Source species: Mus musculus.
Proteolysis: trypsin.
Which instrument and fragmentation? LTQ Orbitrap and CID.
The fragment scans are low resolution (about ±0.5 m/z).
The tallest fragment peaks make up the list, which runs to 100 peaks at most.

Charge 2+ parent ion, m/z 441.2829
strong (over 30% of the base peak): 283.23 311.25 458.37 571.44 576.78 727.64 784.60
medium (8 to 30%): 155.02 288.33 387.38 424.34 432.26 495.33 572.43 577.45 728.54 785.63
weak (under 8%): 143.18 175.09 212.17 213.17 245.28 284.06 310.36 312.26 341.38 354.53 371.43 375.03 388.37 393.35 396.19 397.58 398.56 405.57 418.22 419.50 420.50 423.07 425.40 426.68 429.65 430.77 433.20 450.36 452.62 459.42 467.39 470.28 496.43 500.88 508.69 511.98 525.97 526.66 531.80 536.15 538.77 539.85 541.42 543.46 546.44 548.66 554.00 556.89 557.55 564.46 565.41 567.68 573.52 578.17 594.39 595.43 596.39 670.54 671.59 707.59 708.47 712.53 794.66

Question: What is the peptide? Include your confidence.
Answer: PGGVLAVLR
ID confidence: very strong, 99%

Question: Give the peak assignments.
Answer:
b2	155.02
y1	175.09
b3	212.17
y2	288.33
b4	311.25
y3	387.38
y3 13C	388.37
b5	424.34
b5 13C	425.40
parent-18^2+	432.26
y4	458.37
y4 13C	459.42
a6	467.39
b6	495.33
b6 13C	496.43
y5	571.44
y5 13C	572.43
b7-17	577.45
b7	594.39
b7 13C	595.43
y6	670.54
y6 13C	671.59
b8	707.59
b8 13C	708.47
y7	727.64
y7 13C	728.54
y8	784.60
y8 13C	785.63

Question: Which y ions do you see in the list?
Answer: y1, y2, y3, y4, y5, y6, y7 and y8.